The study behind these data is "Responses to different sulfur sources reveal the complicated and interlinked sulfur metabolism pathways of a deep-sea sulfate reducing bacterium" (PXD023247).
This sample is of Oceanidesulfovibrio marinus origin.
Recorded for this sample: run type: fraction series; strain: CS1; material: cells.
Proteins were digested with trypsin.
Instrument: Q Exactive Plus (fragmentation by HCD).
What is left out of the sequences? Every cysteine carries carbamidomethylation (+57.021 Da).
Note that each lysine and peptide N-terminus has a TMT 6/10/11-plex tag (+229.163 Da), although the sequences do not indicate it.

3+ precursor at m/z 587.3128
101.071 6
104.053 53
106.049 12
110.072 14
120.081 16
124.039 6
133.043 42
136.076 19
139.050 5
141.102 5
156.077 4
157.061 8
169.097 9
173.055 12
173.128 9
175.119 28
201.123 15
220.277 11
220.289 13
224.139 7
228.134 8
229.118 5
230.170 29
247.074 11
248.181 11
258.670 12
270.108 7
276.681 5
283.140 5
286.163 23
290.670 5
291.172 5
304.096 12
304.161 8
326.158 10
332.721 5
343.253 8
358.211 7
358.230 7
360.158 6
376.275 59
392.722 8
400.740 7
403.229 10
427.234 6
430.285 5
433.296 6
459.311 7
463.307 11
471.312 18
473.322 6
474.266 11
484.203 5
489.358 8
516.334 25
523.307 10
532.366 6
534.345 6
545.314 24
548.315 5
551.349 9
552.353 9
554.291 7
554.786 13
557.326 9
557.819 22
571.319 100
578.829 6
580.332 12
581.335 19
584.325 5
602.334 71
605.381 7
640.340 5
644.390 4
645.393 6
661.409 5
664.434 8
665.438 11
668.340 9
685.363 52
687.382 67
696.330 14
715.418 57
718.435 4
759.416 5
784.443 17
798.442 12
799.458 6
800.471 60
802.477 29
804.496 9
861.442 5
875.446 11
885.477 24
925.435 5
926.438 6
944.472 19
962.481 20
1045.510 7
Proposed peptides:
1. LSN[Deamidated]GLCSLNPAVER, high
Elemental formula: C71[13C]4H127N20[15N]O25S
Monoisotopic mass: 1758.9137 Da
Precursor error: +1.6 ppm
Explained intensity: 39%
Bonds covered: 13 of 13
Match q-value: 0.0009
Protein: Ribonuclease R (rnr, A0ABX6N9Z5)
Organism: Oceanidesulfovibrio marinus
Observed mass: 1758.917 Da
Order taken from the database: none
Peaks accounted for:
y5 571.32
b4 602.33
b5 715.42
y6 685.36
immonium C(cam) 133.04
cleaved tag 230.17
y1 175.12
b3 545.31
y8 885.48
y5²⁺ 286.16
b7 962.48
b7-H2O 944.47
y7 798.44
b6 875.45
y4 474.27
y3 403.23
y6-NH3 668.34
b1 343.25
y2 304.16
y5-NH3 554.29
y9 1045.51
b2 430.29
b4-H2O 584.33
int NPA 283.14